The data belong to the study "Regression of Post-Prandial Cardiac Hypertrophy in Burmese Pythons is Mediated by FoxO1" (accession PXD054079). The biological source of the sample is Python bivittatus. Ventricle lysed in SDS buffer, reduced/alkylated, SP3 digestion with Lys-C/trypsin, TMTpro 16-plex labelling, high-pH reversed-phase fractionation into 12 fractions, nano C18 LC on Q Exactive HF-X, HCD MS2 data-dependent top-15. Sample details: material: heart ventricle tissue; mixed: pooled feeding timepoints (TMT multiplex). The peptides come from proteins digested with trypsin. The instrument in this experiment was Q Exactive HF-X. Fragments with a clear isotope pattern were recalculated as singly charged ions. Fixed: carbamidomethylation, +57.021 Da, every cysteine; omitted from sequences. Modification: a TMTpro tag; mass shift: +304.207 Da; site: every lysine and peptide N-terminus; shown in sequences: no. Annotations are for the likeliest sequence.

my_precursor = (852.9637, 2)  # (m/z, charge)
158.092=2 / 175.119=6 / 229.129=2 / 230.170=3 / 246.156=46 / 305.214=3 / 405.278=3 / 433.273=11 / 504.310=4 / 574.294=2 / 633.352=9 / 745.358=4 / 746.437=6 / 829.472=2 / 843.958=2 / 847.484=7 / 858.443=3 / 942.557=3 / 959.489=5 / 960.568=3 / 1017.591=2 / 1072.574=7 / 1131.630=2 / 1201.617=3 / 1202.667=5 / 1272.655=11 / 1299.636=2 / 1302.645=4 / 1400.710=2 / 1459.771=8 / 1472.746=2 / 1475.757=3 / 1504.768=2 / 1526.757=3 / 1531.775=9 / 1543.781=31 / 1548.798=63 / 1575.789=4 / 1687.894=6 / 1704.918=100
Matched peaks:
parent: 1704.92
y2: 246.16
b1: 433.27
y13: 1272.66
b3: 633.35
b12: 1459.77
y11: 1072.57
b5: 847.48
b4: 746.44
y1: 175.12
b9: 1202.67
y10: 959.49
y8: 745.36
b2: 504.31
b6: 960.57
b6-H2O: 942.56
y12: 1201.62
y9: 858.44
a1: 405.28
cleaved tag: 305.21
y2-NH3: 229.13
b8: 1131.63
b5-H2O: 829.47
parent-H2O++: 843.96
y6: 574.29
b7: 1017.59
y1-NH3: 158.09
Suggested sequence: QAELTLGNAAADAR
Confidence in the match: 99%
Modified residues: only the fixed ones
Precursor mass error: +0.1 ppm
Share of listed intensity explained: 66%
Backbone bonds with an ion: 11 of 13
Neutral mass: 1703.913 Da